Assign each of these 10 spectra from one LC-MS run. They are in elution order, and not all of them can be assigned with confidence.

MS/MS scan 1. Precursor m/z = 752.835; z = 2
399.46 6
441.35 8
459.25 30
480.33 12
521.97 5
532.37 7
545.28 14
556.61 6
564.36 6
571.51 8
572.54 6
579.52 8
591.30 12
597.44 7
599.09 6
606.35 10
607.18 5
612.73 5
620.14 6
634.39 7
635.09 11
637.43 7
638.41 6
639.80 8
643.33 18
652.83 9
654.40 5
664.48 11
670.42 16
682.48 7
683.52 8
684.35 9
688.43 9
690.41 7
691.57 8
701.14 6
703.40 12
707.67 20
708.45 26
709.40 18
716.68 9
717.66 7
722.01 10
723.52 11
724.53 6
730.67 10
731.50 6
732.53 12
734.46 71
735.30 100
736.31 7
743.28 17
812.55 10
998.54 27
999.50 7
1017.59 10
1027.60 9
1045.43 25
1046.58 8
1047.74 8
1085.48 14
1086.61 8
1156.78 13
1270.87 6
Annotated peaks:
m/z 459.25: y4
m/z 683.52: y6 +SH
m/z 812.55: y7 +E
m/z 998.54: y9 +GE
m/z 1085.48: y10 +S
m/z 643.33: y12^2 +EA
m/z 1045.43: b10
m/z 441.35: y4-H2O
m/z 545.28: b6-H2O
m/z 743.28: parent-H2O^2
m/z 999.50: y9 13C
m/z 1046.58: b10 13C
m/z 1086.61: y10 13C
Sequence: FAEASGEESHPQSK isolated at M+1 (prob. 80%)

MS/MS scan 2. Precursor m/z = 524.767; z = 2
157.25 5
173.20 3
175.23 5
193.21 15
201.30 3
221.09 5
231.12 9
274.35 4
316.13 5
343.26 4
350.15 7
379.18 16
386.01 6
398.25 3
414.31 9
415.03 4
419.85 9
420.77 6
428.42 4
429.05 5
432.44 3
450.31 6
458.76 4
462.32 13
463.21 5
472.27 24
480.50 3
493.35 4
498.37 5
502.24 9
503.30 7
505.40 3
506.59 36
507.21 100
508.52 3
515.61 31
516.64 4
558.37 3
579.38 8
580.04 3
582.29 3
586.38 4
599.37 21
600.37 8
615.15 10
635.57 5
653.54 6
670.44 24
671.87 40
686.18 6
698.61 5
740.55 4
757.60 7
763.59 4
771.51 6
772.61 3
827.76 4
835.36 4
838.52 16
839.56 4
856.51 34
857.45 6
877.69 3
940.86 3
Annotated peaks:
m/z 193.21: y2 +SS
m/z 379.18: y4 +SV
m/z 450.31: y5 +A
m/z 173.20: b2 +TA
m/z 414.31: b4 +LQ
m/z 599.37: b6 +NA
m/z 670.44: b7 +A
m/z 856.51: b9 +SV
m/z 175.23: y2-H2O
m/z 582.29: b6-NH3
m/z 838.52: b9-H2O
m/z 515.61: parent-H2O^2
m/z 600.37: b6 13C
m/z 857.45: b9 13C
Sequence: TALQNAASVSS (prob. 99%)
Explained intensity: 31% | Cleavages seen: 5 of 10 | Cleavage: one end was not made by the enzyme | Order taken from the database: T1-A2, L3-Q4, N5-A6, S8-V9

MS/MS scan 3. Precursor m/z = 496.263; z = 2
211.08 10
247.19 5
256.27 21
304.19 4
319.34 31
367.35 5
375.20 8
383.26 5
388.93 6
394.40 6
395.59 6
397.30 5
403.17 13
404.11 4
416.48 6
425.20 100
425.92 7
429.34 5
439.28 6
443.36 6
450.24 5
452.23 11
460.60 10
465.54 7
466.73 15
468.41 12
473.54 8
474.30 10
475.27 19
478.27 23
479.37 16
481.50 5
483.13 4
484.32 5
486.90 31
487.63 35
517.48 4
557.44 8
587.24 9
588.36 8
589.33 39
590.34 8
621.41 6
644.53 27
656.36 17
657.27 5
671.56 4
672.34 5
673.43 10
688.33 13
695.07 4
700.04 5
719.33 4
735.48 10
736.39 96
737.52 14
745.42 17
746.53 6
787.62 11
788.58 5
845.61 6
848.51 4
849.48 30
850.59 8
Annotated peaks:
m/z 319.34: y3 +N[Deamidated]GK
m/z 475.27: y5 +GV
m/z 589.33: y6 +N
m/z 736.39: y7 +F
m/z 849.48: y8 +I
m/z 425.20: y8^2
m/z 256.27: b3 +AAI
m/z 403.17: b4 +F
m/z 673.43: b7 +NGV
m/z 719.33: y7-NH3
m/z 656.36: b7-NH3
m/z 375.20: a4
m/z 487.63: parent-H2O^2
m/z 404.11: b4 13C
m/z 590.34: y6 13C
m/z 657.27: b7-NH3 13C
m/z 737.52: y7 13C
m/z 850.59: y8 13C
Sequence: AAIFNGVN[Deamidated]GK (prob. 95%)
Explained intensity: 54% | Cleavages seen: 5 of 9 | Order taken from the database: G6-V7, N8-K10

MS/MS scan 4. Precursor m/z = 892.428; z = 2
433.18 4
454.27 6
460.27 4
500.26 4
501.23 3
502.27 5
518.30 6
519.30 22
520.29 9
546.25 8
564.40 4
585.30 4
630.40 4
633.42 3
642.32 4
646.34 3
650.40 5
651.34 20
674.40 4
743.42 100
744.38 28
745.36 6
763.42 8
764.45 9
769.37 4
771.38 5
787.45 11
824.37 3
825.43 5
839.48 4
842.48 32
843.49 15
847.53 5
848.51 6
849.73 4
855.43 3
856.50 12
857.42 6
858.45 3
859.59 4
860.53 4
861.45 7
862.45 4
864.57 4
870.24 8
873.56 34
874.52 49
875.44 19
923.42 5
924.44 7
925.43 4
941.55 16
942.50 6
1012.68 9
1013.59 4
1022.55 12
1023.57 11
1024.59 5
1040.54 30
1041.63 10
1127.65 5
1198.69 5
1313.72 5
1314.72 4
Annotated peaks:
m/z 518.30: y4
m/z 646.34: y5 +Q
m/z 743.42: y6 +P
m/z 842.48: y7 +V
m/z 941.55: y8 +V
m/z 1012.68: y9 +A
m/z 1127.65: y10 +D
m/z 564.40: y10^2
m/z 1198.69: y11 +A
m/z 1313.72: y12 +D
m/z 942.50: b11
m/z 500.26: y4-H2O
m/z 454.27: b6-NH3
m/z 924.44: b11-H2O
m/z 744.38: y6 13C
m/z 1314.72: y12 13C
Sequence: IGGN[Deamidated]GADADAVVPQDVER (prob. 40%)

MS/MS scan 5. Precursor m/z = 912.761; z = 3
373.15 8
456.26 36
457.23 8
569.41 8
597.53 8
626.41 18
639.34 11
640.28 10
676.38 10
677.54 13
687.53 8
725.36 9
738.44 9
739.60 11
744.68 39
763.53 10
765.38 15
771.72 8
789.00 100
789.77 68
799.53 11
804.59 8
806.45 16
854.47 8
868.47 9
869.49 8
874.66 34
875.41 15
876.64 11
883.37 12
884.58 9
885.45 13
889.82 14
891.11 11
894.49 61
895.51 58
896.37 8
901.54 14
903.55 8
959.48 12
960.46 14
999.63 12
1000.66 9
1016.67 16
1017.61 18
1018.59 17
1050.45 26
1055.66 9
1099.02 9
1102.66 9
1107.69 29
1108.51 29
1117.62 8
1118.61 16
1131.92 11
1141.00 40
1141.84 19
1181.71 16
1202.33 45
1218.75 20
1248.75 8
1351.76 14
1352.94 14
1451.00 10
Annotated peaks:
m/z 456.26: y4
m/z 569.41: y5 +L
m/z 626.41: y6 +G
m/z 739.60: y7 +L
m/z 639.34: y13^2
m/z 744.68: y15^2 +PL
m/z 874.66: y17^2 +PY
m/z 1050.45: y20^2 +TYS
m/z 1107.69: y21^2 +D
m/z 738.44: b7
m/z 901.54: b8 +Y
m/z 1248.75: b11 +SPY
m/z 1055.66: b20^2
m/z 373.15: b4-H2O
m/z 883.37: b8-H2O
m/z 960.46: a9
m/z 1141.00: b22^2 or y12
m/z 457.23: y4 13C
Sequence: GFEGMDTYSPYPLHGGSEALGLPPSR isolated at M+1 (prob. 35%)

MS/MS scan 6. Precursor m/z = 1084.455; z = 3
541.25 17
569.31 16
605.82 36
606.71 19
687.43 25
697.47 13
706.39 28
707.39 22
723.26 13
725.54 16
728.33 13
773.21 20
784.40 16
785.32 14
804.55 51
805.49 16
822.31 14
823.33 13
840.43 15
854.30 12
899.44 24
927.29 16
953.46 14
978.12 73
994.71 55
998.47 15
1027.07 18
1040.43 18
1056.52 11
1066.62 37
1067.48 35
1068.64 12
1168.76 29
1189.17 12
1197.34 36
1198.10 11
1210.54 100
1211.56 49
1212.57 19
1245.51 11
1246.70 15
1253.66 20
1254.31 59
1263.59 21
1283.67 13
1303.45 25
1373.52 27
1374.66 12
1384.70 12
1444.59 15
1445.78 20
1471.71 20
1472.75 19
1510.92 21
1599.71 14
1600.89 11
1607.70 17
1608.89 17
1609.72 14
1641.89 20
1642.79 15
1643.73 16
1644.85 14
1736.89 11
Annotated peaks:
m/z 541.25: y5
m/z 784.40: y7 +QD
m/z 899.44: y8 +D
m/z 998.47: y9 +V
m/z 1210.54: y11 +PD
m/z 605.82: y11^2
m/z 1373.52: y12 +Y
m/z 687.43: y12^2
m/z 1444.59: y13 +A
m/z 1607.70: y14 +Y
m/z 804.55: y14^2
m/z 854.30: y15^2 +V
m/z 994.71: y18^2 +PLA
m/z 1197.34: y21^2 +C[Carbamidomethyl]NM
m/z 1253.66: y22^2 +L
m/z 1303.45: y23^2 +V
m/z 1263.59: b12
m/z 773.21: b15^2 +PLA
m/z 822.31: b16^2 +V
m/z 728.33: b8-NH3
m/z 840.43: b9-H2O
m/z 1245.51: b12-H2O
m/z 1211.56: y11 13C
m/z 1374.66: y12 13C
m/z 1608.89: y14 13C
Sequence: AC[Carbamidomethyl]GGNGEVLC[Carbamidomethyl]NMPLAVYAYPDVDQDGHGDR isolated at M+1 (prob. 25%); else AC[Carbamidomethyl]GGNGEVLC[Carbamidomethyl]NMPLAVYAYPDVDQ[Deamidated]DGHGDR (prob. 5%)

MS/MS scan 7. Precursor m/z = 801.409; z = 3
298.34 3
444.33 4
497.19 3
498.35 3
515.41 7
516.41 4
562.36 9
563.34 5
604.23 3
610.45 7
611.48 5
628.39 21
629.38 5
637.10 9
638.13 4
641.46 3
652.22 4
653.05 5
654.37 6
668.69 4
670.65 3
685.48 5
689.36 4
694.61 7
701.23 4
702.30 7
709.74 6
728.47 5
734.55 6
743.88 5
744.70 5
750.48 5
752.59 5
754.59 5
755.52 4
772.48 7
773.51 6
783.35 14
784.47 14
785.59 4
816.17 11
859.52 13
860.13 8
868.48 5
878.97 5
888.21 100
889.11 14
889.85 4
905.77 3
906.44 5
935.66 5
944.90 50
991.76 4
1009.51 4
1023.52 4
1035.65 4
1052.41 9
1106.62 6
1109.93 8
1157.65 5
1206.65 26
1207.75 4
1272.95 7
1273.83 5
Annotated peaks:
m/z 750.48: y5
m/z 991.76: y8 +GLA
m/z 1272.95: y11 +PLA
m/z 637.10: y11^2
m/z 694.61: y12^2 +D
m/z 816.17: y15^2 +GSV
m/z 859.52: y16^2 +S
m/z 888.21: y17^2 +G
m/z 944.90: y18^2 +L
m/z 1052.41: y20^2 +SQ
m/z 1109.93: y21^2 +D
m/z 515.41: b5
m/z 628.39: b6 +L
m/z 685.48: b7 +G
m/z 772.48: b8 +S
m/z 498.35: b5-NH3
m/z 610.45: b6-H2O
m/z 629.38: b6 13C
m/z 1273.83: y11 13C
Sequence: ALDSQLGSGSVDPLAGLAYQHFR (prob. 99%)
Explained intensity: 52% | Cleavages seen: 10 of 22 | Cleavage: one end was not made by the enzyme | Order taken from the database: A1-L2, S4-Q5, G9-V11, P13-A15, G16-A18, Y19-R23

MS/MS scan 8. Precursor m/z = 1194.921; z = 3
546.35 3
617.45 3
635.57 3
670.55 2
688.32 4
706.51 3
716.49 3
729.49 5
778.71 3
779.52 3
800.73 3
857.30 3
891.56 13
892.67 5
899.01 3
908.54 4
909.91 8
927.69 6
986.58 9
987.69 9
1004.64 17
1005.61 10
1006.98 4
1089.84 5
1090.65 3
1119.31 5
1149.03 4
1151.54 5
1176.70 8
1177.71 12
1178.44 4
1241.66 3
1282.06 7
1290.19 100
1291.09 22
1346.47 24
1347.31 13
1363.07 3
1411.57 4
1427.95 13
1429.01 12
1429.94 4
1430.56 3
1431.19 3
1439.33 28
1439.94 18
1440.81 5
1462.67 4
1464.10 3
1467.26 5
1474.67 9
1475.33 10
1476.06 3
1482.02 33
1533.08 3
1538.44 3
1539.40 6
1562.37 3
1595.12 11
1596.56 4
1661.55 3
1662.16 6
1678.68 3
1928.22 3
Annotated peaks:
m/z 1149.03: y19^2
m/z 1241.66: y21^2 +EG
m/z 1290.19: y22^2 +P
m/z 1439.33: y25^2 +GQL
m/z 1474.67: y26^2 +A
m/z 1596.56: y29^2 +DGA
m/z 635.57: b6
m/z 706.51: b7 +A
m/z 891.56: b9 +GQ
m/z 1004.64: b10 +L
m/z 617.45: b6-H2O
m/z 986.58: b10-H2O
m/z 1482.02: b27-H2O^2
m/z 1661.55: b30-H2O^2
m/z 892.67: b9 13C
m/z 1005.61: b10 13C
Sequence: EVYDGAAGQLPEGSTYEQMKPQIVEFLTQ[Deamidated]QPK (prob. 25%); else EVYDGAAGQLPEGSTYEQMKPQIVEFLTQQ[Deamidated]PK (prob. 25%); else EVYDGAAGQLPEGSTYEQMKPQ[Deamidated]IVEFLTQQPK (prob. 20%); else EVYDGAAGQLPEGSTYEQ[Deamidated]MKPQIVEFLTQQPK (prob. 10%)
Localization is not certain.

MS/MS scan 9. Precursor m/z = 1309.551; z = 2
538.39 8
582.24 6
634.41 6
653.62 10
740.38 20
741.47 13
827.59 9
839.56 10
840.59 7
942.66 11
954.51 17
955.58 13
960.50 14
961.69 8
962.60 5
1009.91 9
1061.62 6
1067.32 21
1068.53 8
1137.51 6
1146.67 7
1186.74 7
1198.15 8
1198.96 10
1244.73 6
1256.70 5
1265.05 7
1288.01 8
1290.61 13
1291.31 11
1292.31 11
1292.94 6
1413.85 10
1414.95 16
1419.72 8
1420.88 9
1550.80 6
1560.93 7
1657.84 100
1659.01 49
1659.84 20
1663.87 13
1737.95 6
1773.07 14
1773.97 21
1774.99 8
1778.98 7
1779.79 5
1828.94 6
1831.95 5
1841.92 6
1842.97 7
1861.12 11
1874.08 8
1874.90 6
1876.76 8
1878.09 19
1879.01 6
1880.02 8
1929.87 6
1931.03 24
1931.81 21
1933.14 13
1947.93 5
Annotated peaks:
m/z 538.39: y4
m/z 653.62: y5 +D
m/z 740.38: y6 +S
m/z 839.56: y7 +V
m/z 954.51: y8 +D
m/z 1198.96: y10 +ML
m/z 1414.95: y12 +TN[Deamidated]
m/z 1773.97: y15 +DPF
m/z 1146.67: y20^2
m/z 960.50: b8
m/z 1420.88: b12
m/z 582.24: b4-H2O
m/z 827.59: b7-H2O
m/z 942.66: b8-H2O
m/z 1186.74: b10-H2O
m/z 1947.93: b17-H2O
m/z 840.59: y7 13C
m/z 955.58: y8 13C
m/z 961.69: b8 13C
m/z 1774.99: y15 13C
Sequence: YYSWSGTDPFTN[Deamidated]MLDVSDYPMK (prob. 70%); else YYSWSGTDPFTNMLDVSDYPMK isolated at M+1 (prob. 15%)
Either deamidation, or the instrument picked a heavier isotope.

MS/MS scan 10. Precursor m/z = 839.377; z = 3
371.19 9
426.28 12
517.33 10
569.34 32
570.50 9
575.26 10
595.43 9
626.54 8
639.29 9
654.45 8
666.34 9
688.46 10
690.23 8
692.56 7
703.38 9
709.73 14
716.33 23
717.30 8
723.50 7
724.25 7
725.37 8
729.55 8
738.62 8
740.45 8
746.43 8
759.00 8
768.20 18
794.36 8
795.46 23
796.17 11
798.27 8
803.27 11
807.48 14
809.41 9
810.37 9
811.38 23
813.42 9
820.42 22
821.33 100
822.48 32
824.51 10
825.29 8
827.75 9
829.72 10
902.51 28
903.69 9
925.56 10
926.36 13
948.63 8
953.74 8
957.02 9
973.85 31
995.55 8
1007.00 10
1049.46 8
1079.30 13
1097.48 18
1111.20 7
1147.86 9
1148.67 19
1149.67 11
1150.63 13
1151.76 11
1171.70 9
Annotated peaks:
m/z 371.19: y3 +PVR
m/z 569.34: y5 +PT
m/z 716.33: y6 +F
m/z 902.51: y8 +GE
m/z 795.46: y16^2
m/z 925.56: y18^2 +FL
m/z 1007.00: y19^2 +Y
m/z 666.34: b6
m/z 813.42: b7 +F
m/z 926.36: b8 +L
m/z 1097.48: b10 +GN
m/z 626.54: b12^2 +PG
m/z 807.48: b16^2
m/z 973.85: b19^2 +GEF
m/z 798.27: b16-H2O^2
m/z 570.50: y5 13C
m/z 717.30: y6 13C
m/z 903.69: y8 13C
Sequence: DDGNTYFLGNPGSGFAGEFPTPVR isolated at M+1 (prob. 90%)
Explained intensity: 32% | Cleavages seen: 10 of 23 | Order taken from the database: D1-T5, G9-N10, P11-G12, S13-A16, G17-E18, P20-T21, P22-R24

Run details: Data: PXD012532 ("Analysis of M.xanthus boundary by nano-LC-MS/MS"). organism=Myxococcus xanthus DK 1622. Proteomics of Myxococcus xanthus colony boundaries formed between wild-type DK1622 and the incompatible immunity mutant ΔMXAN_0049 on agar plates. Cells from the boundary zone are compared with cells from non-boundary interaction zones (DK1622 against DK1622 and ΔMXAN_0049 against ΔMXAN_0049), with three biological replicates each. Sample details: strain: DK1622; material: colony cells from interaction zone; medium: CTT agar (1.5%); pairing: wild type with wild type (non-boundary); genotype: wild type. The peptides come from proteins digested with trypsin. The spectra come from LTQ Orbitrap Velos, and fragmentation was by CID. MS2 resolution: low (0.5 m/z tolerance).